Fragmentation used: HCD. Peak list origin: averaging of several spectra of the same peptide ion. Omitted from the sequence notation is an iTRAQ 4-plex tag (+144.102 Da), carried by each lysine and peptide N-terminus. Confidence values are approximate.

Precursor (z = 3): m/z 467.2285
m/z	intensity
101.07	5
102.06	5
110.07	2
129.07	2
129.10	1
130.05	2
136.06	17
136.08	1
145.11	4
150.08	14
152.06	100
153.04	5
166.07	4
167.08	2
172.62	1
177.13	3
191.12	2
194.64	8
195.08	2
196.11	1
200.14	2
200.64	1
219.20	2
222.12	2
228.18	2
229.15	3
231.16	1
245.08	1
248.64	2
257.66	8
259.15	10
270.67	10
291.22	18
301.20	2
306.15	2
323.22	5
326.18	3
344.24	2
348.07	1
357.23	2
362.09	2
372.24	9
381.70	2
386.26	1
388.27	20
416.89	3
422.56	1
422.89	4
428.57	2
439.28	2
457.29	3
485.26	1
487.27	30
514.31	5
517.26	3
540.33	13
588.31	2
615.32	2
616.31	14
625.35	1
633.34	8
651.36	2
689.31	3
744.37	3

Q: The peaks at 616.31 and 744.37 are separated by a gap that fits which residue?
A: The two peaks differ by 128.06; this matches glutamine (Q), residue mass 128.06.

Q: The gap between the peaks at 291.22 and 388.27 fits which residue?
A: A difference of 97.05 is observed; it matches proline (P), residue mass 97.05.

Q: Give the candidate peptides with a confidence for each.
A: NIDEQTS[Phospho]PK
Certainty: strong, 95%
Other possibilities: none

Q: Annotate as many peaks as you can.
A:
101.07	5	imm(Q)
102.06	5	imm(E)
110.07	2	unknown
129.07	2	unknown
129.10	1	unknown
130.05	2	unknown
136.06	17	unknown
136.08	1	unknown
145.11	4	whole tag
150.08	14	unknown
152.06	100	unknown
153.04	5	unknown
166.07	4	unknown
167.08	2	unknown
172.62	1	unknown
177.13	3	unknown
191.12	2	unknown
194.64	8	y2++
195.08	2	unknown
196.11	1	unknown
200.14	2	unknown
200.64	1	unknown
219.20	2	unknown
222.12	2	unknown
228.18	2	unknown
229.15	3	y3-H3PO4++
231.16	1	a1
245.08	1	unknown
248.64	2	unknown
257.66	8	unknown
259.15	10	b1
270.67	10	unknown
291.22	18	y1
301.20	2	unknown
306.15	2	unknown
323.22	5	unknown
326.18	3	unknown
344.24	2	a2
348.07	1	unknown
357.23	2	unknown
362.09	2	unknown
372.24	9	b2
381.70	2	unknown
386.26	1	unknown
388.27	20	y2
416.89	3	unknown
422.56	1	unknown
422.89	4	unknown
428.57	2	unknown
439.28	2	unknown
457.29	3	y3-H3PO4
485.26	1	unknown
487.27	30	b3
514.31	5	unknown
517.26	3	unknown
540.33	13	unknown
588.31	2	a4
615.32	2	unknown
616.31	14	b4
625.35	1	unknown
633.34	8	unknown
651.36	2	unknown
689.31	3	unknown
744.37	3	b5

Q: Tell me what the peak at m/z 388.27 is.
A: m/z 388.27 is assigned as y2, that is, the last 2 residues (PK), charge 1+.